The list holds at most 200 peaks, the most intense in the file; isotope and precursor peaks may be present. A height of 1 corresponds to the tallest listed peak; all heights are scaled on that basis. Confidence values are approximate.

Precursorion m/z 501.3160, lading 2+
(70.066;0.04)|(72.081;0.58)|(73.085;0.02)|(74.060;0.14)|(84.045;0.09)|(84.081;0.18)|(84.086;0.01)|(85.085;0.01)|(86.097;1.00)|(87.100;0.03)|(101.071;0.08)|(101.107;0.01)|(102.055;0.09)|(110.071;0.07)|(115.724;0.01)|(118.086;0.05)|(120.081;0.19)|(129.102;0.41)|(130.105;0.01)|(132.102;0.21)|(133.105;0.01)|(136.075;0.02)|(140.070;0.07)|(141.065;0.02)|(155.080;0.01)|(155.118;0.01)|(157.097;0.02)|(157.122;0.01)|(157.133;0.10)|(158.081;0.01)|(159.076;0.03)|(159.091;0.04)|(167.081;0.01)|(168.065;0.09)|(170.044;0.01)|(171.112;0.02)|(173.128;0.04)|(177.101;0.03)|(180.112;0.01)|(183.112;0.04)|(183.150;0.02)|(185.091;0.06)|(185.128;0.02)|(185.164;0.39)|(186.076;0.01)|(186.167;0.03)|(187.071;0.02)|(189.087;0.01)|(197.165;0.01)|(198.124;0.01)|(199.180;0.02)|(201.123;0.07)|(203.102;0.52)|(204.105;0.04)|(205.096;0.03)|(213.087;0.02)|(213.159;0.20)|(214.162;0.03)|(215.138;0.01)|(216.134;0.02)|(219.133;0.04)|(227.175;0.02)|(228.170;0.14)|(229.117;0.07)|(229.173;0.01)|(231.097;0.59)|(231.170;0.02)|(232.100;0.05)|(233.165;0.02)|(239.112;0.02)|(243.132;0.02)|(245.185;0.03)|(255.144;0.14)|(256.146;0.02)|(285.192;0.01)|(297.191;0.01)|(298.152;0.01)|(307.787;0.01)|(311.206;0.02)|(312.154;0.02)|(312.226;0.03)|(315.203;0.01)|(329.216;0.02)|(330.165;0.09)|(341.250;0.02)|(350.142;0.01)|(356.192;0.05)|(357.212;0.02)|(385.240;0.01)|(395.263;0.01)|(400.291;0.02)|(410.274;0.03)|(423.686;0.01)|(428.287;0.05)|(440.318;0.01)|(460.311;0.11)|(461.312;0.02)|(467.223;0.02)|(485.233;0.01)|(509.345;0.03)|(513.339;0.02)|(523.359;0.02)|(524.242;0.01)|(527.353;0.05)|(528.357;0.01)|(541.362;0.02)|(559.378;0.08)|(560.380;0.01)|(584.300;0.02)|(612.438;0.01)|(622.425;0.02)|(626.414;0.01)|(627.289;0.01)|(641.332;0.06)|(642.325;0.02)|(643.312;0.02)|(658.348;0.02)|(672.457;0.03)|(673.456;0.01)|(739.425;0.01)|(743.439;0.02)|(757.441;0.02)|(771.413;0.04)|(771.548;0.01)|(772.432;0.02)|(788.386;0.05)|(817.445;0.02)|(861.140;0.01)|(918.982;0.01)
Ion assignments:
  132.102 y1
  245.185 y2
  460.311 y4
  559.378 y5
  672.457 y6
  231.097 b2
  330.165 b3
  757.441 b7
  227.175 y2-H2O
  213.087 b2-H2O
  312.154 b3-H2O
  739.425 b7-H2O
  74.060 a1
  203.102 a2
  173.128 int. SI-CO
  183.112 int. SI-H2O
  185.164 int. VI-CO
  198.124 int. KS-H2O
  201.123 int. SI
  213.159 int. VI
  216.134 int. KS
  228.170 int. VK
  229.117 int. EV
  297.191 int. VKS-H2O
  311.206 int. KSI-H2O
  312.226 int. VIV
  315.203 int. VKS
  329.216 int. KSI
  428.287 int. IVKS
  440.318 int. VIVK
  72.081 Imm-V
  84.045 Imm-E-H2O
  84.081 Imm-K-NH3
  86.097 Imm-L/I
  101.107 Imm-K
  102.055 Imm-E
  73.085 Imm-V M+1
  85.085 Imm-K-NH3 M+1
  87.100 Imm-L/I M+1
  133.105 y1 M+1
  186.167 int. VI-CO M+1
  204.105 a2 M+1
  214.162 int. VI M+1
  229.173 int. VK M+1
  232.100 b2 M+1
  461.312 y4 M+1
  560.380 y5 M+1
  673.456 y6 M+1
Sequences that fit:
- TEVIVKSIL, confident
Modified residues: none
Molecular formula: C46H84N10O14
Theoretical neutral mass: 1000.6168 Da
Mass error: +0.6 ppm
Backbone bonds with an ion: 6 of 8
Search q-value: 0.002
Taxon: Homo sapiens

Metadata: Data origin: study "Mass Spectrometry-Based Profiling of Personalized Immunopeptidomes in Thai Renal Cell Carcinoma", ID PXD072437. In terms of species, the sample is from Homo sapiens. Recorded for this sample: material: kidney tumour tissue; clinical group: renal cell carcinoma; extract: HLA class I immunopeptides (W6/32 immunoprecipitation); fraction: 5. The spectra come from peptides that were not subjected to protease digestion. Recorded on Q Exactive HF.